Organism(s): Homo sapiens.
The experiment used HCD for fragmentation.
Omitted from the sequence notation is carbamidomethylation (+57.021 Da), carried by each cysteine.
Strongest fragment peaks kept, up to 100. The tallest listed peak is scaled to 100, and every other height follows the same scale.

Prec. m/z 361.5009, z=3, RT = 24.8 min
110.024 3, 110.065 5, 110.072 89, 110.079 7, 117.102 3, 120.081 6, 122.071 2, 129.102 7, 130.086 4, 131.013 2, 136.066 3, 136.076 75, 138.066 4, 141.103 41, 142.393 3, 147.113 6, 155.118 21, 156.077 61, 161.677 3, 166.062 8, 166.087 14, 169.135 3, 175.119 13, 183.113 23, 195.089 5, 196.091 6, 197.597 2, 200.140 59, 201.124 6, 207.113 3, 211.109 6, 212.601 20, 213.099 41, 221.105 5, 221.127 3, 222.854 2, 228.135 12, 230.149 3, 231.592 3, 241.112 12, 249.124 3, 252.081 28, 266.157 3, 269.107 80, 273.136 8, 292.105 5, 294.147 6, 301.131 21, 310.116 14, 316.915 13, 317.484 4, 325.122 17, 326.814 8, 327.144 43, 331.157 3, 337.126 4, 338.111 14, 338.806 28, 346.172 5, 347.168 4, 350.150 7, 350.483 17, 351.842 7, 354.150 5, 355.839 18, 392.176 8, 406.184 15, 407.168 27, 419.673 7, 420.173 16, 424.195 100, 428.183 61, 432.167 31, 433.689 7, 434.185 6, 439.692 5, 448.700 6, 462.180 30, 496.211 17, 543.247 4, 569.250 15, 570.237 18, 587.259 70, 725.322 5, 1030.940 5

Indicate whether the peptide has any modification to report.
No reportable modification.

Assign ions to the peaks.
156.08 y1, 213.10 y2, 327.14 y3, 424.20 y4, 212.60 y4^2+, 587.26 y5, 428.18 y7^2+, 228.14 b2, 138.07 y1-H2O, 195.09 y2-H2O, 310.12 y3-NH3, 406.18 y4-H2O, 407.17 y4-NH3, 570.24 y5-NH3, 354.15 y6-NH3^2+, 419.67 y7-NH3^2+, 211.11 b2-NH3, 200.14 a2, 241.11 internal-MH-CO, 269.11 internal-MH, 273.14 internal-HY-CO, 301.13 internal-HY, 110.07 imm(H), 136.08 imm(Y)

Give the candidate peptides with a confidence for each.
{"NIMHYPNGH": "very high, 99%"}

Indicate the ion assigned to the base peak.
For m/z 424.195, the assignment is y4: the last 4 residues (PNGH), charge 1+.

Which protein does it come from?
Nuclear receptor subfamily 1 group D member 2 (NR1D2, Q14995), residues 326 to 334.

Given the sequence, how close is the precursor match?
m/z calculated: 361.4994. Resulting error: +4.2 ppm.

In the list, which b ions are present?
b2.